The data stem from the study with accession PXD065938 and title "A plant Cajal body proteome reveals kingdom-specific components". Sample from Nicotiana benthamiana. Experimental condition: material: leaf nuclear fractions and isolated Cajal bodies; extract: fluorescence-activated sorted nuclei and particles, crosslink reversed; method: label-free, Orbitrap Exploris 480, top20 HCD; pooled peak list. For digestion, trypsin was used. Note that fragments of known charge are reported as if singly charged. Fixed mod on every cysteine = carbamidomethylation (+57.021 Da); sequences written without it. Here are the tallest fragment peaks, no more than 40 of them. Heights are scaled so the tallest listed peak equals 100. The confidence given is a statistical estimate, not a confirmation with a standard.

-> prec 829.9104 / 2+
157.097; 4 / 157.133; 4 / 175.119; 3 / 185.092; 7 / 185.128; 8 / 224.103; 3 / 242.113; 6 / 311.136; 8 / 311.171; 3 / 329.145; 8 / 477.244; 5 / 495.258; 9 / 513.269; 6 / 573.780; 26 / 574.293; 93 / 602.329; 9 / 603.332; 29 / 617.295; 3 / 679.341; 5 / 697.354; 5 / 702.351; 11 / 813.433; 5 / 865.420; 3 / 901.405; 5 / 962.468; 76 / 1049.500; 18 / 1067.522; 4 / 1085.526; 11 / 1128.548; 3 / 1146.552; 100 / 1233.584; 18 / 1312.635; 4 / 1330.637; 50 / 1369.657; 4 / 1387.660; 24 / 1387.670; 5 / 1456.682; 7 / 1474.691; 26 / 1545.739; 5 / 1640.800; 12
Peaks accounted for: y1 175.119 | y5 477.244 | y6 574.293 | y7 702.351 | y8 865.420 | y9 962.468 | y10 1049.500 | y11 1146.552 | y11^2 573.780 | y12 1233.584 | y12^2 617.295 | y13 1330.637 | y14 1387.660 | y15 1474.691 | y16 1545.739 | b2 185.128 | b6 513.269 | b8 697.354 | b11 1085.526 | y11-18 1128.548 | y13-18 1312.635 | y14-18 1369.657 | y15-18 1456.682 | b4-18 311.171 | b6-18 495.258 | b8-18 679.341 | b11-18 1067.522 | a2 157.133 | internal PS-28 157.097 | internal PS 185.092 | internal SGP-18 224.103 | internal SGP 242.113 | internal SGPS 329.145
Sequence: LASGPSPSPYQPGGTSR (confidence 99%)
Modifications: none
Elemental formula: C71H111N21O25
Calculated mass: 1657.8060 Da